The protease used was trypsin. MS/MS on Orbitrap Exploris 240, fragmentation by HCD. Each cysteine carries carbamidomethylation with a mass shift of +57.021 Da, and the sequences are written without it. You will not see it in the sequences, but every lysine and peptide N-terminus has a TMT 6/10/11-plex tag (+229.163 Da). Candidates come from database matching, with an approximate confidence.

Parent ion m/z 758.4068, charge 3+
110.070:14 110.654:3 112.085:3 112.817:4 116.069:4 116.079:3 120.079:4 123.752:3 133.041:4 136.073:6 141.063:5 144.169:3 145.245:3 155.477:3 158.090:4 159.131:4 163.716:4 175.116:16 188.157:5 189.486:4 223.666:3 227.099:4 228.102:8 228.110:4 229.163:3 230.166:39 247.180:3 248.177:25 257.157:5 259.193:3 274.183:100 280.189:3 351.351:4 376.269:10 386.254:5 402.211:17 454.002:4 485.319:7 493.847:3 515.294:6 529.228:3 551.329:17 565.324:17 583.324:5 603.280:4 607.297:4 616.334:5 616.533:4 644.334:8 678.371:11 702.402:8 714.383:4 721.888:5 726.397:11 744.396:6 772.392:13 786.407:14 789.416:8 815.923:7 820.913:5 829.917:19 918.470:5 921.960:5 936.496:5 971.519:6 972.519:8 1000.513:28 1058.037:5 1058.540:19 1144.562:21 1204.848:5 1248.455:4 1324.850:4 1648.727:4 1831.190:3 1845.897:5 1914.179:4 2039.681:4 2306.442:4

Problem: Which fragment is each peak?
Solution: 274.183 = y2 | 230.166 = tag ion | 1000.513 = b14++ | 1144.562 = y10 | 829.917 = b11++ | 402.211 = b2 | 565.324 = b6++ | 175.116 = y1 | 786.407 = b10++ | 772.392 = b5 | 678.371 = b8++ | 702.402 = y6 | 644.334 = b4 | 744.396 = a5 | 515.294 = b3 | 721.888 = b9++ | 257.157 = y2-NH3 | 820.913 = b11-H2O++ | 936.496 = y14++ | 918.470 = y8 | 158.090 = y1-NH3 | 227.099 = internal PE | 259.193 = a1 | 112.085 = imm R-NH3

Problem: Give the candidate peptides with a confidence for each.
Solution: GDIEQKPESESILDVR, 99%

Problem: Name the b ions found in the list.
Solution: b2, b3, b4, b5, b6, b8, b9, b10, b11 and b14.

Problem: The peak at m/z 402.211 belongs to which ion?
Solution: The signal at m/z 402.211 is annotated b2: the first 2 residues (GD), charge 1+.